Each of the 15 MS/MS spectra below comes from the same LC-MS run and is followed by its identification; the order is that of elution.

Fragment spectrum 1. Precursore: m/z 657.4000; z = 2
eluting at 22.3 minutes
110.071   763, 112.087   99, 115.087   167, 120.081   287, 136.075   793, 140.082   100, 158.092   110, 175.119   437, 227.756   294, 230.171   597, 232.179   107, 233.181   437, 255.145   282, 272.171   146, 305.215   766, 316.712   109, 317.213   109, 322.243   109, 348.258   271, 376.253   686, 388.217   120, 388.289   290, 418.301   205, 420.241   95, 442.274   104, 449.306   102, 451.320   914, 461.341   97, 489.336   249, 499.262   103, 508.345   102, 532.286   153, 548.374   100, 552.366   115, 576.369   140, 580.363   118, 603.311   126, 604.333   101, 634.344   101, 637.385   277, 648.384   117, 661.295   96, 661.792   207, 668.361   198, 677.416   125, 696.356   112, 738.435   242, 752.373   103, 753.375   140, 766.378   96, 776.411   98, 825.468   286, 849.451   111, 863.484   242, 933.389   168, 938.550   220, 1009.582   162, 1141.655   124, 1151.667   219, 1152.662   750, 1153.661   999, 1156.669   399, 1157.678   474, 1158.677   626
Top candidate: [TMTpro]-ALSTGEK[TMTpro] (prob. 99%)
Calculated monoisotopic mass: 1312.7848 Da
Bonds covered: 6 of 6
Precursor neutral mass: 1312.785 Da
Interpreted peaks: 305.215 is cleaved tag, 348.258 is a1, 376.253 is b1, 451.320 is y1, 461.341 is a2, 489.336 is b2, 548.374 is a3, 576.369 is b3, 580.363 is y2, 637.385 is y3, 677.416 is b4, 738.435 is y4, 825.468 is y5, 863.484 is b6, 938.550 is y6

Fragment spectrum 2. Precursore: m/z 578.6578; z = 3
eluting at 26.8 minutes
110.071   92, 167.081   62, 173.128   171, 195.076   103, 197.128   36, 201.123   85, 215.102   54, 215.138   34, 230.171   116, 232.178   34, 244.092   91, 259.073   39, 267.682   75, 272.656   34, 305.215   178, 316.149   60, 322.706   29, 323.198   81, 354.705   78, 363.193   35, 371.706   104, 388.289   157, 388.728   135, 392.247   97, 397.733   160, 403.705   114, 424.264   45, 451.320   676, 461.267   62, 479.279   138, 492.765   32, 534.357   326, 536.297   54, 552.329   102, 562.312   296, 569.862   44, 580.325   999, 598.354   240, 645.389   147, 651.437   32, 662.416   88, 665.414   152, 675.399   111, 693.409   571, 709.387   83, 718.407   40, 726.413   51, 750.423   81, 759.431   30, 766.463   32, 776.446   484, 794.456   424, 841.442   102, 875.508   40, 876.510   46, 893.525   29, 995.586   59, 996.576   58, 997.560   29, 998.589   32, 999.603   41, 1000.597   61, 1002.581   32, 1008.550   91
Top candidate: [TMTpro]-SSTITVDQM[Oxidation]K[TMTpro] (prob. 99%)
Calculated monoisotopic mass: 1732.9526 Da
Bonds covered: 9 of 9
Source protein: Programmed cell death protein 4 (PDCD4, Q53EL6)
Precursor neutral mass: 1732.952 Da
Interpreted peaks: 173.128 is int(TV-CO), 197.128 is int(TI-H2O), 201.123 is int(TV), 215.102 is int(VD), 215.138 is int(TI), 244.092 is int(DQ), 305.215 is cleaved tag, 316.149 is int(TVD), 392.247 is b1, 451.320 is y1, 461.267 is b2-H2O, 479.279 is b2, 534.357 is y2-CH4SO, 552.329 is a3, 562.312 is b3-H2O, 580.325 is b3, 598.354 is y2, 662.416 is y3-CH4SO, 665.414 is a4, 675.399 is b4-H2O, 693.409 is b4, 709.387 is y3-NH3, 726.413 is y3, 766.463 is a5, 776.446 is b5-H2O, 794.456 is b5, 841.442 is y4, 875.508 is b6-H2O, 876.510 is y5-CH4SO, 893.525 is b6, 1008.550 is b7

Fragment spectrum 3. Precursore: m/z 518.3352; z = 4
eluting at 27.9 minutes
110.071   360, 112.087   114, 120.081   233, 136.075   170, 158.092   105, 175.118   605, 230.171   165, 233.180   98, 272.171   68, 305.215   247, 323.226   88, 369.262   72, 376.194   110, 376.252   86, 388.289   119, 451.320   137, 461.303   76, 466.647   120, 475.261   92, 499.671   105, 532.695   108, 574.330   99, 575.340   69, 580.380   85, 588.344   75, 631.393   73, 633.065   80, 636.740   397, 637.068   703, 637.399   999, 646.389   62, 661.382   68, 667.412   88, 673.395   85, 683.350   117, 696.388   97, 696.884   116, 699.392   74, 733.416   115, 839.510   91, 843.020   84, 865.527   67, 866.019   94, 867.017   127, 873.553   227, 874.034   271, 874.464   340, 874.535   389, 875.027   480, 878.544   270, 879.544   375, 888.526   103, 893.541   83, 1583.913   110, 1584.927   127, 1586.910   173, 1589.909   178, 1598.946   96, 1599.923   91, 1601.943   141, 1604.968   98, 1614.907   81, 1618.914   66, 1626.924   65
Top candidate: [TMTpro]-K[TMTpro]VEK[TMTpro]VVVSNR (prob. 90%)
Calculated monoisotopic mass: 2069.3142 Da
Bonds covered: 6 of 9
Source protein: Heat shock protein HSP 90-alpha (HSP90AA1, P07900)
Precursor neutral mass: 2069.312 Da
Interpreted peaks: 112.087 is imm. R-NH3, 158.092 is y1-NH3, 175.118 is y1, 305.215 is cleaved tag, 369.262 is b1^2, 376.194 is y3, 466.647 is b4^3, 475.261 is y4, 499.671 is b5^3, 532.695 is b6^3, 574.330 is y5, 667.412 is y9^2, 673.395 is y6

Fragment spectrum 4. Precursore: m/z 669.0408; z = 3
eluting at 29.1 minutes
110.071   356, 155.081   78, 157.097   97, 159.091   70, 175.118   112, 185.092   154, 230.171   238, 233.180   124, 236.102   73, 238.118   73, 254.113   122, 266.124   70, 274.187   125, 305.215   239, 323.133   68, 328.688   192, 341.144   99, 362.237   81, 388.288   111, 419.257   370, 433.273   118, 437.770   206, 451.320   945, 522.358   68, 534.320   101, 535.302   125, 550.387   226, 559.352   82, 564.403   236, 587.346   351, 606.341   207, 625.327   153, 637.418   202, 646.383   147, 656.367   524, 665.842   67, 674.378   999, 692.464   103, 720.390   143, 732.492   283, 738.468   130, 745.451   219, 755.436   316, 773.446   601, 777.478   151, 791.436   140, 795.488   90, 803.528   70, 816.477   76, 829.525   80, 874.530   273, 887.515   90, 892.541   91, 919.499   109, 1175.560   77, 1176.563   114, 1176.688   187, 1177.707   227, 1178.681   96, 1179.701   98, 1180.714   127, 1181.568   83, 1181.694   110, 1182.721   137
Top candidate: [TMTpro]-QTWAQQEHQLK[TMTpro] (prob. 99%)
Calculated monoisotopic mass: 2004.1038 Da
Bonds covered: 8 of 10
Source protein: Centrobin (CNTROB, Q8N137)
Precursor neutral mass: 2004.101 Da
Interpreted peaks: 110.071 is imm. H, 159.091 is imm. W, 305.215 is cleaved tag, 433.273 is b1, 451.320 is y1, 534.320 is b2, 535.302 is y6-NH3^2, 564.403 is y2, 692.464 is y3, 791.436 is b4, 829.525 is y4, 919.499 is b5

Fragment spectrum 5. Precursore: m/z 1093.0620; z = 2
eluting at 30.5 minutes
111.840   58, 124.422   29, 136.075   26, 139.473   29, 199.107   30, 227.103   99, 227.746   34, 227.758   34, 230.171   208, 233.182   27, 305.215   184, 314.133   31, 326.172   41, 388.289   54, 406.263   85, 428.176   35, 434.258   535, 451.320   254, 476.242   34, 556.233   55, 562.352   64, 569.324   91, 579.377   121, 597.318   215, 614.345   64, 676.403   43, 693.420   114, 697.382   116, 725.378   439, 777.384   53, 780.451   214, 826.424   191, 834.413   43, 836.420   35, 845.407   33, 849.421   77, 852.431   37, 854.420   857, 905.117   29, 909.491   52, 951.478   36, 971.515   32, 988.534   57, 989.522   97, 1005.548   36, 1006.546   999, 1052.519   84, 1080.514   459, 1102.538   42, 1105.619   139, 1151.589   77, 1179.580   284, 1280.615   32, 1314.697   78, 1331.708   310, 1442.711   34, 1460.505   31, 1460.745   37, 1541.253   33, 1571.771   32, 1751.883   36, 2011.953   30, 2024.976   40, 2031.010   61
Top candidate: [TMTpro]-EYQEPEVPESNQK[TMTpro] (prob. 99%)
Calculated monoisotopic mass: 2184.1196 Da
Bonds covered: 12 of 12
Source protein: Dual specificity protein kinase TTK (TTK, P33981)
Precursor neutral mass: 2184.109 Da
Interpreted peaks: 136.075 is imm. Y, 199.107 is int(EP-CO), 227.103 is int(EP), 305.215 is cleaved tag, 314.133 is int(PES), 326.172 is int(PEV), 406.263 is a1, 428.176 is int(PESN), 434.258 is b1, 451.320 is y1, 556.233 is int(PESNQ), 562.352 is y2-NH3, 569.324 is a2, 579.377 is y2, 597.318 is b2, 693.420 is y3, 697.382 is a3, 725.378 is b3, 780.451 is y4, 826.424 is a4, 854.420 is b4, 909.491 is y5, 951.478 is b5, 988.534 is y6-H2O, 989.522 is y6-NH3, 1006.546 is y6, 1052.519 is a6, 1080.514 is b6, 1105.619 is y7, 1151.589 is a7, 1179.580 is b7, 1331.708 is y9, 1460.745 is y10, 1571.771 is y11-NH3, 1751.883 is y12

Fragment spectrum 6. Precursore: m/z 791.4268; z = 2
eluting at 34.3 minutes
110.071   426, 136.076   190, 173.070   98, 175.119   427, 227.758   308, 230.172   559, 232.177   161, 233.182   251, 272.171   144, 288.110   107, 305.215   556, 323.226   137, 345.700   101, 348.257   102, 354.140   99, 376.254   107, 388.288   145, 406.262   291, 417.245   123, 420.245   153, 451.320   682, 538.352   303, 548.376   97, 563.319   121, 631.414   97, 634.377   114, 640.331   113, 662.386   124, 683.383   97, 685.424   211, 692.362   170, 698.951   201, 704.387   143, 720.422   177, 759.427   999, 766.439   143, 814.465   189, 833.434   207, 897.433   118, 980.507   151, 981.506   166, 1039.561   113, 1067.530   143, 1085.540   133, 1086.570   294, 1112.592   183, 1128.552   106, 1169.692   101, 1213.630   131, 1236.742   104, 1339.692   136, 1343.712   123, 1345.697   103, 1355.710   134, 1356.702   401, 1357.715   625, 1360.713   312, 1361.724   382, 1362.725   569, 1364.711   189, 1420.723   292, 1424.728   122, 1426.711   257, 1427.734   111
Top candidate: [TMTpro]-TM[Oxidation]SQEFSK[TMTpro] (prob. 90%)
Calculated monoisotopic mass: 1580.8365 Da
Bonds covered: 6 of 7
Source protein: E3 ubiquitin-protein ligase BRE1A (RNF20, Q5VTR2)
Precursor neutral mass: 1580.839 Da
Interpreted peaks: 305.215 is cleaved tag, 406.262 is b1, 451.320 is y1, 538.352 is y2, 640.331 is b3, 685.424 is y3, 704.387 is b4-CH4SO, 759.427 is precursor-CH4SO^2, 814.465 is y4, 833.434 is b5-CH4SO, 897.433 is b5, 980.507 is b6-CH4SO, 981.506 is b6-CH4SO M+1, 1067.530 is b7-CH4SO, 1112.592 is y7-CH4SO

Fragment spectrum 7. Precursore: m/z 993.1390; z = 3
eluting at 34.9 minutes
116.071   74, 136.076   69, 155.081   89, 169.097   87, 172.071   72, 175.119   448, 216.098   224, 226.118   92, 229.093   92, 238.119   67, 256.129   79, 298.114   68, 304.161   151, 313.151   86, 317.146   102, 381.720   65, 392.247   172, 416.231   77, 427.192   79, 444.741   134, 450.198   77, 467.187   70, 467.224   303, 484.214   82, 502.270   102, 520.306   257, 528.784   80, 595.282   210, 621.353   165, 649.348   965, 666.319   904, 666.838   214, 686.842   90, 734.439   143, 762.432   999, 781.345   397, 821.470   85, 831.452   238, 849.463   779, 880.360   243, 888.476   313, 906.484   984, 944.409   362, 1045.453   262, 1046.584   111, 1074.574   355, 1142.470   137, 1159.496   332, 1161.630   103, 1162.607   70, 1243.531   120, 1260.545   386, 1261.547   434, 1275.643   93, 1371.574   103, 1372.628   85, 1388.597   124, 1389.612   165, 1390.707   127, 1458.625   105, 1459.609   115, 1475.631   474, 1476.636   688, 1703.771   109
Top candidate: [TMTpro]-SQELSGPASNGGISQTNTYDAQYER (prob. 99%)
Calculated monoisotopic mass: 2976.4022 Da
Bonds covered: 20 of 24
Source protein: Ankyrin repeat domain-containing protein 13A (ANKRD13A, Q8IZ07)
Precursor neutral mass: 2976.395 Da
Interpreted peaks: 136.076 is imm. Y, 155.081 is int(GP), 169.097 is int(PA), 172.071 is int(NG), 175.119 is y1, 216.098 is int(SQ), 226.118 is int(GPA), 229.093 is int(NGG), 238.119 is int(PAS-H2O), 256.129 is int(PAS), 304.161 is y2, 313.151 is int(SGPA), 317.146 is int(SQT), 392.247 is b1, 427.192 is int(PASNG), 450.198 is y3-NH3, 467.224 is y3, 484.214 is int(PASNGG), 520.306 is b2, 595.282 is y4, 621.353 is a3, 649.348 is b3, 666.319 is y5, 734.439 is a4, 762.432 is b4, 781.345 is y6, 821.470 is a5, 831.452 is b5-H2O, 849.463 is b5, 888.476 is b6-H2O, 906.484 is b6, 944.409 is y7, 1045.453 is y8, 1046.584 is a8, 1074.574 is b8, 1142.470 is y9-NH3, 1159.496 is y9, 1243.531 is y10-NH3, 1260.545 is y10, 1261.547 is y10 M+1, 1275.643 is b10, 1371.574 is y11-NH3, 1388.597 is y11, 1389.612 is y11 M+1, 1458.625 is y12-NH3, 1475.631 is y12, 1476.636 is y12 M+1

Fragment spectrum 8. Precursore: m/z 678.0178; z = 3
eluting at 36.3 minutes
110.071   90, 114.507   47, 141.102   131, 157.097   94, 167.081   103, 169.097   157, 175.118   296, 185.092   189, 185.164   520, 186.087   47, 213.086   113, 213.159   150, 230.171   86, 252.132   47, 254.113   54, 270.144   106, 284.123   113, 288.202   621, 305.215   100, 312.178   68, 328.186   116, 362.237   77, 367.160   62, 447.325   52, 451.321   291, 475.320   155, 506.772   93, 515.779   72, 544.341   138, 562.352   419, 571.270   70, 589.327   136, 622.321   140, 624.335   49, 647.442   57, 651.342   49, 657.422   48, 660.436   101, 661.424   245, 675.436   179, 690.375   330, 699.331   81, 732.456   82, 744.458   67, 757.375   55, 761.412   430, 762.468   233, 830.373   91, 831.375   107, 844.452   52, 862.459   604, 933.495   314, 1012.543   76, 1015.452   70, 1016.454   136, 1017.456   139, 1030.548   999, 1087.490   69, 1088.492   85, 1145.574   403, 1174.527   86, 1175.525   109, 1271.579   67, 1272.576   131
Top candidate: [TMTpro]-GISISPSAGQMQMQHR (prob. 99%)
Calculated monoisotopic mass: 2031.0315 Da
Bonds covered: 11 of 15
Source protein: Serine/threonine-protein kinase SIK3 (SIK3, Q9Y2K2)
Precursor neutral mass: 2031.032 Da
Interpreted peaks: 110.071 is imm. H, 175.118 is y1, 305.215 is cleaved tag, 312.178 is y2, 362.237 is b1, 447.325 is a2, 475.320 is b2, 544.341 is b3-H2O, 562.352 is b3, 571.270 is y4, 647.442 is a4, 657.422 is b4-H2O, 675.436 is b4, 699.331 is y5, 744.458 is b5-H2O, 762.468 is b5, 830.373 is y6, 1015.452 is y8

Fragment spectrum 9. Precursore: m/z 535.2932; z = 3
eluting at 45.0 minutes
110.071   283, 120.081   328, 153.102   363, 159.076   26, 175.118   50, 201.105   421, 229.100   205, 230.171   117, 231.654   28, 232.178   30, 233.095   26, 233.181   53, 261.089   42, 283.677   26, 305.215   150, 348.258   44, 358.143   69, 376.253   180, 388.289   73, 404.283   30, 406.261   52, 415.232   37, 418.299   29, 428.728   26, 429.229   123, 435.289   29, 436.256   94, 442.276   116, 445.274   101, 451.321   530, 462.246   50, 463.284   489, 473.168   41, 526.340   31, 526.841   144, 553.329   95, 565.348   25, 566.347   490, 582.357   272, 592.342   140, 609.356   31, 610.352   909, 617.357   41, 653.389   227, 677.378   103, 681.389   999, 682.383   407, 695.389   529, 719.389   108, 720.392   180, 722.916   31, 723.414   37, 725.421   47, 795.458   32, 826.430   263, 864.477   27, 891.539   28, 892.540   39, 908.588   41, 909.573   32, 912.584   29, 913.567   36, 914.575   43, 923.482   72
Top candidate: [TMTpro]-ASFAPMEDK[TMTpro] (prob. 99%)
Calculated monoisotopic mass: 1602.8573 Da
Bonds covered: 8 of 8
Source protein: Outer dense fiber protein 2 (ODF2, Q5BJF6)
Precursor neutral mass: 1602.858 Da
Interpreted peaks: 120.081 is imm. F, 201.105 is int(PM-CO), 229.100 is int(PM), 233.095 is int(ME-CO), 261.089 is int(ME), 283.677 is y2^2, 305.215 is cleaved tag, 348.258 is a1, 358.143 is int(PME), 376.253 is b1, 435.289 is a2, 445.274 is b2-H2O, 451.321 is y1, 462.246 is y5^2, 463.284 is b2, 473.168 is int(PMED), 566.347 is y2, 582.357 is a3, 592.342 is b3-H2O, 610.352 is b3, 653.389 is a4, 677.378 is y3-H2O, 681.389 is b4, 695.389 is y3, 826.430 is y4, 923.482 is y5

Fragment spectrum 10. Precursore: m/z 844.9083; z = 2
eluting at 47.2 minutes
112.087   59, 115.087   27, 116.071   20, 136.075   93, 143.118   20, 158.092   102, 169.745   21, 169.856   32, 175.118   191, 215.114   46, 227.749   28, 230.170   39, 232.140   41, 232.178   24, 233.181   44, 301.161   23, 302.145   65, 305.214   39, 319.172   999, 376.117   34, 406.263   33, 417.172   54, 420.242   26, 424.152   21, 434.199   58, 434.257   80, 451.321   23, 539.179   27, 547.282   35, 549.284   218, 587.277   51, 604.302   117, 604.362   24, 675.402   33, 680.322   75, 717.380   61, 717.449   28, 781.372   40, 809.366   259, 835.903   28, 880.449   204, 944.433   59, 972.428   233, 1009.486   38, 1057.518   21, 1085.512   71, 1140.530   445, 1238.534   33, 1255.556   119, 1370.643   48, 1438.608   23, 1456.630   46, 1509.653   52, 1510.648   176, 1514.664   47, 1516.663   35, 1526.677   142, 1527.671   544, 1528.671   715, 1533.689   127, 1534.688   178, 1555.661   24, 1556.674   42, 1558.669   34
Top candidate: [TMTpro]-EDMEYIGLDSGR (prob. 99%)
Calculated monoisotopic mass: 1687.8048 Da
Bonds covered: 11 of 11
Source protein: Isoform 4 of CLIP-associating protein 1 (CLASP1, Q7Z460-4)
Precursor neutral mass: 1687.802 Da
Interpreted peaks: 112.087 is imm. R-NH3, 136.075 is imm. Y, 158.092 is y1-NH3, 175.118 is y1, 215.114 is y2-NH3, 232.140 is y2, 301.161 is y3-H2O, 302.145 is y3-NH3, 305.214 is cleaved tag, 319.172 is y3, 376.117 is int(DME), 406.263 is a1, 417.172 is y4-NH3, 424.152 is int(MEY), 434.199 is y4, 434.257 is b1, 539.179 is int(DMEY), 547.282 is y5, 549.284 is b2, 587.277 is y6-NH3, 604.302 is y6, 680.322 is b3, 717.380 is y7, 781.372 is a4, 809.366 is b4, 835.903 is precursor-H2O^2, 880.449 is y8, 944.433 is a5, 972.428 is b5, 1009.486 is y9, 1057.518 is a6, 1085.512 is b6, 1140.530 is y10, 1238.534 is y11-NH3, 1255.556 is y11, 1370.643 is b9

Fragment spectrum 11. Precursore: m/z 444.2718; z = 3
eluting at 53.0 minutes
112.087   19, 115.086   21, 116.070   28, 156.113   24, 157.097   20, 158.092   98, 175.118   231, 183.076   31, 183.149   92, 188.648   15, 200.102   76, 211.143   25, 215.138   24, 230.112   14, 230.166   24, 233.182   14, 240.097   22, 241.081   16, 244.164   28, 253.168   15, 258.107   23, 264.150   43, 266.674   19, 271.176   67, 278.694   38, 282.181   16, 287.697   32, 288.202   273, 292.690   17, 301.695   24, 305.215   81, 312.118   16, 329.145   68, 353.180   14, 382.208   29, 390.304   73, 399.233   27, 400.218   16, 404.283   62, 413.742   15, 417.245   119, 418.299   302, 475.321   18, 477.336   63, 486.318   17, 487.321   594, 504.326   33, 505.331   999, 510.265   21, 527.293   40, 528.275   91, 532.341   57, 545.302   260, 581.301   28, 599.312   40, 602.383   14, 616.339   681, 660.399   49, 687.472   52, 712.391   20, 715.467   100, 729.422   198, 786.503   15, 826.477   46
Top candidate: [TMTpro]-LSPLAQELR (prob. 99%)
Calculated monoisotopic mass: 1329.7941 Da
Bonds covered: 8 of 8
Source protein: Apolipoprotein A-I (APOA1, P15497)
Precursor neutral mass: 1329.794 Da
Interpreted peaks: 112.087 is imm. R-NH3, 158.092 is y1-NH3, 175.118 is y1, 183.149 is int(PL-CO), 200.102 is int(AQ), 211.143 is int(PL), 230.112 is int(QE-CO), 240.097 is int(QE-H2O), 258.107 is int(QE), 264.150 is y4-H2O^2, 271.176 is y2-NH3, 282.181 is int(PLA), 288.202 is y2, 305.215 is cleaved tag, 329.145 is int(AQE), 390.304 is a1, 399.233 is y3-H2O, 400.218 is y3-NH3, 413.742 is y7^2, 417.245 is y3, 418.299 is b1, 477.336 is a2, 487.321 is b2-H2O, 505.331 is b2, 527.293 is y4-H2O, 528.275 is y4-NH3, 545.302 is y4, 599.312 is y5-NH3, 602.383 is b3, 616.339 is y5, 687.472 is a4, 712.391 is y6-NH3, 715.467 is b4, 729.422 is y6, 786.503 is b5, 826.477 is y7

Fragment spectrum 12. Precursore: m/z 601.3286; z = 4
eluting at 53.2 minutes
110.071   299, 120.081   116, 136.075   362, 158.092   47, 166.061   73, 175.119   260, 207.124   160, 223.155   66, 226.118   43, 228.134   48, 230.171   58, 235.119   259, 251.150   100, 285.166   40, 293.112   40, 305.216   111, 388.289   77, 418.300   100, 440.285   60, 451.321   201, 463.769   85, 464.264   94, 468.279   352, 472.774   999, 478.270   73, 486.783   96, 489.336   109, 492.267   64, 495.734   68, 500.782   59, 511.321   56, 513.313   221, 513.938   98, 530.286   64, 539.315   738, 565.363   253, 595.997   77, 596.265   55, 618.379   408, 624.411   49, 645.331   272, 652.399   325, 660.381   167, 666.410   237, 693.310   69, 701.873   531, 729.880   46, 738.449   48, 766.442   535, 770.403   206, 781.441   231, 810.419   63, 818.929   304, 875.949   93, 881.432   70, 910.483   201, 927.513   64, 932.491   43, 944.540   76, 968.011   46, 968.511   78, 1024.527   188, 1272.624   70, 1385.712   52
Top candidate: [TMTpro]-YAINPHLTEDQRFPQLR (prob. 99%)
Calculated monoisotopic mass: 2401.2827 Da
Bonds covered: 12 of 16
Source protein: RNA-binding protein NOB1 (NOB1, Q9ULX3)
Precursor neutral mass: 2401.285 Da
Interpreted peaks: 110.071 is imm. H, 120.081 is imm. F, 136.075 is imm. Y, 158.092 is y1-NH3, 175.119 is y1, 207.124 is int(PH-CO), 223.155 is int(HL-CO), 226.118 is int(PQ), 228.134 is int(IN), 235.119 is int(PH), 251.150 is int(HL), 285.166 is int(QR), 305.216 is cleaved tag, 440.285 is a1, 464.264 is y7-NH3^2, 468.279 is b1, 472.774 is y7^2, 492.267 is b6-NH3^2, 500.782 is b6^2, 511.321 is a2, 513.313 is y4, 513.938 is y12^3, 530.286 is y8^2, 539.315 is b2, 645.331 is y10^2, 652.399 is b3, 660.381 is y5, 701.873 is y11^2, 729.880 is b10^2, 738.449 is a4, 766.442 is b4, 770.403 is y12^2, 810.419 is y13-NH3^2, 818.929 is y13^2, 875.949 is y14^2, 927.513 is y7-NH3, 932.491 is y15^2, 944.540 is y7, 968.011 is y16^2, 968.511 is y16^2 M+1, 1272.624 is y10-NH3, 1385.712 is y11-NH3

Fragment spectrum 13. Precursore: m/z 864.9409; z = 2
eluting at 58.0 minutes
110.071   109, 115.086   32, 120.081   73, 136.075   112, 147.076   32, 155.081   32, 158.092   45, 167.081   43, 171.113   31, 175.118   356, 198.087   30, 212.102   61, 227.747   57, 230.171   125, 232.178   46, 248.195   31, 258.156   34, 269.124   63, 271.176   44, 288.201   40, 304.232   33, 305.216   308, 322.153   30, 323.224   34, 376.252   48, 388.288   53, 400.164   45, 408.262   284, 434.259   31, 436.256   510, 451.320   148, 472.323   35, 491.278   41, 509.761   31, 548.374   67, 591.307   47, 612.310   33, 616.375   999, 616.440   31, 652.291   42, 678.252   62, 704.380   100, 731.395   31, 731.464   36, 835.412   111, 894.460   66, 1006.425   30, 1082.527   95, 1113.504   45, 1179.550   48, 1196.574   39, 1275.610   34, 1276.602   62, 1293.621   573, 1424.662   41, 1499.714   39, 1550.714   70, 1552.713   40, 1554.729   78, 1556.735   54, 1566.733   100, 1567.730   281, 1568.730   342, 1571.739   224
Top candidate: [TMTpro]-MPNGMYDGSALIR (prob. 99%)
Calculated monoisotopic mass: 1727.8660 Da
Bonds covered: 10 of 12
Source protein: Chromodomain-helicase-DNA-binding protein 4 (CHD4, Q14839)
Precursor neutral mass: 1727.867 Da
Interpreted peaks: 136.075 is imm. Y, 158.092 is y1-NH3, 175.118 is y1, 212.102 is int(PN), 269.124 is int(PNG), 271.176 is y2-NH3, 288.201 is y2, 305.216 is cleaved tag, 400.164 is int(PNGM), 408.262 is a1, 436.256 is b1, 472.323 is y4, 616.375 is y6, 678.252 is int(PNGMYD), 704.380 is b4, 731.395 is y7, 835.412 is b5, 894.460 is y8, 1082.527 is y10, 1113.504 is b7, 1179.550 is y11-NH3, 1196.574 is y11, 1275.610 is y12-H2O, 1276.602 is y12-NH3, 1293.621 is y12, 1424.662 is b11-NH3

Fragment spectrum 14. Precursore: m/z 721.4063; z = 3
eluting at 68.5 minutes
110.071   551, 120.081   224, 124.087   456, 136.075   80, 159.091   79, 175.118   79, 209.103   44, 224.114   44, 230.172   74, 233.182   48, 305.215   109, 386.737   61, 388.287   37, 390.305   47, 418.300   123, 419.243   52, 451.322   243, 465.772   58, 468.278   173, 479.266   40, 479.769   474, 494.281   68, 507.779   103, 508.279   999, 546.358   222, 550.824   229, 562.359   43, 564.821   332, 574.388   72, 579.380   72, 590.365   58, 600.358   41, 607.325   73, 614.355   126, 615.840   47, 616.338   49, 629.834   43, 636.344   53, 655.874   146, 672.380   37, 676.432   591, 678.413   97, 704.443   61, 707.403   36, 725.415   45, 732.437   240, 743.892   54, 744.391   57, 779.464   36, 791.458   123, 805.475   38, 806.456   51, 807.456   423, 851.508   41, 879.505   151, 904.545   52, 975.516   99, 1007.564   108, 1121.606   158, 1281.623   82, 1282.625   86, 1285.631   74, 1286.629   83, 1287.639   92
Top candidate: [TMTpro]-LQWFQNHLDPQK[TMTpro] (prob. 99%)
Calculated monoisotopic mass: 2161.1930 Da
Bonds covered: 11 of 11
Source protein: Translation machinery-associated protein 16 (TMA16, Q96EY4)
Precursor neutral mass: 2161.197 Da
Interpreted peaks: 110.071 is imm. H, 120.081 is imm. F, 159.091 is imm. W, 305.215 is cleaved tag, 390.305 is a1, 418.300 is b1, 451.322 is y1, 546.358 is b2, 579.380 is y2, 629.834 is b7^2, 676.432 is y3, 704.443 is a3, 732.437 is b3, 743.892 is b9^2, 744.391 is b9^2 M+1, 791.458 is y4, 851.508 is a4, 879.505 is b4, 904.545 is y5, 1007.564 is b5, 1121.606 is b6

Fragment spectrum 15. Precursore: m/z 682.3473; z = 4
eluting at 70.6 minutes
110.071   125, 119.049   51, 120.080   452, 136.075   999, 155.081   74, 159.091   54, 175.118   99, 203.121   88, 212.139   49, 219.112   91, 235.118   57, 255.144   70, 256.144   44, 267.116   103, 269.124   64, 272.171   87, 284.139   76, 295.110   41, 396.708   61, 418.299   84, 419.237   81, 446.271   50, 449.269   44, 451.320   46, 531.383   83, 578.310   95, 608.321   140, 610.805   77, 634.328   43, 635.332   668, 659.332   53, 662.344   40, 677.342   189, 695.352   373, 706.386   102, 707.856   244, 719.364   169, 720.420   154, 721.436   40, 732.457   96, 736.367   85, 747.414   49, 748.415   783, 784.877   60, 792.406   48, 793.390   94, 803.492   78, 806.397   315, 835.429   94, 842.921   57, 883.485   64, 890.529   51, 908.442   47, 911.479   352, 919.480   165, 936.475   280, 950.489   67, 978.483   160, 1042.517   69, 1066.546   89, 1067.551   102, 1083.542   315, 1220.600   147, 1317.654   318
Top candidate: [TMTpro]-GSEGLYMVNGPPHFTESTVFPR (prob. 99%)
Calculated monoisotopic mass: 2725.3495 Da
Bonds covered: 18 of 21
Source protein: Eukaryotic translation initiation factor 2A (EIF2A, Q9BY44)
Precursor neutral mass: 2725.360 Da
Interpreted peaks: 110.071 is imm. H, 120.080 is imm. F, 136.075 is imm. Y, 155.081 is int(GP), 175.118 is y1, 235.118 is int(PH), 255.144 is y2-NH3, 267.116 is int(YM-CO), 269.124 is int(NGP), 272.171 is y2, 295.110 is int(YM), 419.237 is y3, 449.269 is b2, 578.310 is b3, 610.805 is y10^2, 635.332 is b4, 659.332 is y11^2, 706.386 is y6, 707.856 is y12^2, 720.420 is a5, 736.367 is y13^2, 748.415 is b5, 784.877 is y14-NH3^2, 793.390 is y14^2, 835.429 is y7, 842.921 is y15^2, 883.485 is a6, 908.442 is y16^2, 911.479 is b6, 936.475 is y8, 1042.517 is b7, 1083.542 is y9, 1220.600 is y10, 1317.654 is y11

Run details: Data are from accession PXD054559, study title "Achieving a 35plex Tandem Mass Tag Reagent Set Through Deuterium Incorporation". The sample analysed here came from Homo sapiens. Enzyme: trypsin. MS/MS fragmentation: HCD.